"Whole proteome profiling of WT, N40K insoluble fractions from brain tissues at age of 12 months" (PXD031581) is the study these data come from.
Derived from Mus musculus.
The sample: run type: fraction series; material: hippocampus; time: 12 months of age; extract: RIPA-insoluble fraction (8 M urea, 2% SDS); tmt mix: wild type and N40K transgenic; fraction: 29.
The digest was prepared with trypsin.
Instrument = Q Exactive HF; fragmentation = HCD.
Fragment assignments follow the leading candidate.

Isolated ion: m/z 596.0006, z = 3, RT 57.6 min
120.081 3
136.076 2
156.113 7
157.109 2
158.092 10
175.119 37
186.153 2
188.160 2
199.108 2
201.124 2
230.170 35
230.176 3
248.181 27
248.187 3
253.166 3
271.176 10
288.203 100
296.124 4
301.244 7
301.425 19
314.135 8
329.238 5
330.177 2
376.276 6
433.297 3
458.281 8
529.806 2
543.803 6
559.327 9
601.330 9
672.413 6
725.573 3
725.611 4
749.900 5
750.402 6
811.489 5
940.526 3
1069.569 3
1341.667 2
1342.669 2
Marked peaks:
175.12	y1 +R
288.20	y2 +L
601.33	y5 +PTD
329.24	b1 +[+229.1629]-V
458.28	b2 +E
559.33	b3 +T
672.41	b4 +L
543.80	b7^2 +REE
749.90	b11^2
157.11	y1-H2O
158.09	y1-NH3
271.18	y2-NH3
811.49	b5-NH3
940.53	b6-NH3
1069.57	b7-NH3
301.24	a1
199.11	int(PT)
296.12	int(PTD-H2O)
314.14	int(PTD)
230.17	cleaved tag
750.40	b11^2+i
Likeliest peptide: [+229.1629]-VETLREEVPTDLR 99%
Molecular formula: C74[13C]4H133N20[15N]O26
Error: -2.0 ppm
Matched intensity: 74%
Bond coverage: 8 of 12
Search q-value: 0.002
Protein match: BSD domain-containing protein 1 (Bsdc1, Q80Y55)
Order not shown by the fragments: R5-E7, P9-D11